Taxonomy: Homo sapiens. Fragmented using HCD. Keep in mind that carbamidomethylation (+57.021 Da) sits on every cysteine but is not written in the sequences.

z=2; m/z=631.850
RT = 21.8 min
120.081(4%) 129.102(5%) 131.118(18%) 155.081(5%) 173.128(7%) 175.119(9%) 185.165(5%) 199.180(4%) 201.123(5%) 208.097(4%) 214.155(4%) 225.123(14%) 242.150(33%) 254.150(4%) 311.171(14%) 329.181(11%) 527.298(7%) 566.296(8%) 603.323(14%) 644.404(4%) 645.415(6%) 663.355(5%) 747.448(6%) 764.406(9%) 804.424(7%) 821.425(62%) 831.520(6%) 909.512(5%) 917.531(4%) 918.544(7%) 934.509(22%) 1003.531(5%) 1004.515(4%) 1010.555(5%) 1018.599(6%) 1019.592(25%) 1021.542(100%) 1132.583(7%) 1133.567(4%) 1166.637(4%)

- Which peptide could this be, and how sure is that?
  - LQSIGTNNFLR [99%]

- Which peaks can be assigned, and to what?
  y1 +R (175.119), y5 (663.355), y6 +T (764.406), y7 +G (821.425), y8 +I (934.509), y9 +S (1021.542), b2 +LQ (242.150), b3 +S (329.181), y9-H2O (1003.531), y9-NH3 (1004.515), y10-NH3 (1132.583), y10-H2O++ (566.296), b2-NH3 (225.123), b3-H2O (311.171), a2 (214.155), internal SI-CO (173.128), internal SI (201.123), imm. F (120.081)

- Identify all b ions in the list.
  b2 and b3.

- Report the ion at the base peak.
  What appears at m/z 1021.542 is y9, namely the last 9 residues (SIGTNNFLR), charge 1+.